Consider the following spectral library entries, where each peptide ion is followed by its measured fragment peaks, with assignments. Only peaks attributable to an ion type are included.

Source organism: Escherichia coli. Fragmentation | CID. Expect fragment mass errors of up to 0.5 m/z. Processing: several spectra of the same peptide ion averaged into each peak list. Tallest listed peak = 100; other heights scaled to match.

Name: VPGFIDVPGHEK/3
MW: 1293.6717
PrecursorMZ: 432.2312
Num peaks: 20
147.1 3 y1
197.1 2 b2
284.3 47 y5++
333.9 56 y6++
399.4 82 y11+++
404.3 18 b8-H2O++
470.2 8 y4
471.3 2 y4 isotope
514.2 2 b5
549.8 43 y10++
567.3 64 y5
568.3 17 y5 isotope
598.5 100 y11++
629.3 62 b6
630.3 17 b6 isotope
666.4 3 y6
667.3 1 y6 isotope
728.4 13 b7
729.5 4 b7 isotope
781.5 3 y7
Match probability: 99%

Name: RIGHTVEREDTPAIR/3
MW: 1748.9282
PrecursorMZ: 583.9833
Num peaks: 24
175.1 7 y1
401.3 6 y7++
456.3 14 y4
464.3 8 b4
479.6 33 y8++
539.8 37 b9++
548.4 27 b5-NH3
557.4 97 y5
558.5 42 y5 isotope
588.5 31 b10-H2O++
597.4 100 b10++
647.8 11 b11++
664.5 10 b6
672.5 14 y6
696.5 9 b12++
712.5 7 y12++
732.1 58 b13++
741.0 20 y13++
783.5 8 y7-H2O
788.6 48 b14++
793.6 21 b7
794.5 10 b7 isotope
797.8 29 y14++
801.5 17 y7
Match probability: 99%

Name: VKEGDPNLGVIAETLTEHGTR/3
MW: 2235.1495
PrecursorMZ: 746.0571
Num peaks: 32
228.2 2 b2
333.2 4 y3
357.3 4 b3
470.2 9 y4
471.3 2 y4 isotope
505.3 2 b10++
529.2 20 b5
530.2 5 b5 isotope
557.9 2 y10++
599.3 7 y5
600.3 2 y5 isotope
692.5 4 y13++
700.3 16 y6
701.3 7 y6 isotope
712.4 10 b14++
713.4 23 y20+++
813.3 6 y7
814.4 3 y7 isotope
854.6 100 y16++
910.4 2 b9
914.4 7 y8
915.5 4 y8 isotope
940.6 22 y18++
981.1 2 b19++
996.1 29 y19-H2O++
1005.1 73 y19++
1009.4 4 b10
1010.4 2 b10 isotope
1043.4 6 y9
1044.4 3 y9 isotope
1114.4 7 y10
1115.4 4 y10 isotope
Match probability: 99%